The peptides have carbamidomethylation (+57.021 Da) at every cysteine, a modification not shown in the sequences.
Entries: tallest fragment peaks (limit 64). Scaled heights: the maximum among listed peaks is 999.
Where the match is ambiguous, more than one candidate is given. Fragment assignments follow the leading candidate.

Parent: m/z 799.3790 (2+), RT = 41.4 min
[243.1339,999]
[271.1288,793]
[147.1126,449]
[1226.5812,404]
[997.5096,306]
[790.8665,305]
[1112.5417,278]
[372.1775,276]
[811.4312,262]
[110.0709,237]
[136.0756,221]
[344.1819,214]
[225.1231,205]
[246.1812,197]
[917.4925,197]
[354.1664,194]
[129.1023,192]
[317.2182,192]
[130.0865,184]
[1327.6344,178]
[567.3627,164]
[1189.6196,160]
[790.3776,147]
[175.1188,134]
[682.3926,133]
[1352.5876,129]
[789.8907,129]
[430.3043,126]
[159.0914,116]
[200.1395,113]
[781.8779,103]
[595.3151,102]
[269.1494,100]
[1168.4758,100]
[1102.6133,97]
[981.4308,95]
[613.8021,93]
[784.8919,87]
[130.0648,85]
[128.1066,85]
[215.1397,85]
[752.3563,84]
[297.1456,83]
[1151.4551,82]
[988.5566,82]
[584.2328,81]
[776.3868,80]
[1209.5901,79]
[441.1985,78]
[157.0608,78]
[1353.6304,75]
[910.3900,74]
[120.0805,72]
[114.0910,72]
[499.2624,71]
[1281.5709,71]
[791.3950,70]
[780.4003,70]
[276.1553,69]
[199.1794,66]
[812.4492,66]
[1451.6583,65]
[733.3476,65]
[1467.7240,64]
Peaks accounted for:
110.0709 → immonium H
129.1023 → y(1)-18
130.0865 → y(1)-17
147.1126 → y(1)
159.0914 → immonium W
215.1397 → internal-LT
246.1812 → y(2)
317.2182 → y(3)
430.3043 → y(4)
499.2624 → y(8)^2+
567.3627 → y(5)
584.2328 → b(5)-17
613.8021 → y(10)^2+
682.3926 → y(6)
790.3776 → precursor-18^2+
790.8665 → precursor-17^2+
811.4312 → y(7)
997.5096 → y(8)
1112.5417 → y(9)
1151.4551 → b(9)-17
1168.4758 → b(9)
1226.5812 → y(10)
1281.5709 → b(10)
1327.6344 → y(11)
1352.5876 → b(11)
1451.6583 → b(12)
Peptide call: [Carbamyl]-NLTNDWEDHLAVK
ID confidence: 0.99
Modifications: carbamylation on the N-terminus; Chemical formula: C69H104N20O24; Calculated mass: 1596.7532 Da; Precursor mass error: -6.1 ppm; Cleavages seen: 11 of 12; Source protein: Heat shock protein HSP 90-alpha A2 (HSP90AA2P, Q14568); Precursor neutral mass: 1596.743 Da; Stretches of unproven order: N1-L2

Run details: Sample origin: Homo sapiens. Proteolytic enzyme: trypsin. Fragmentation | HCD.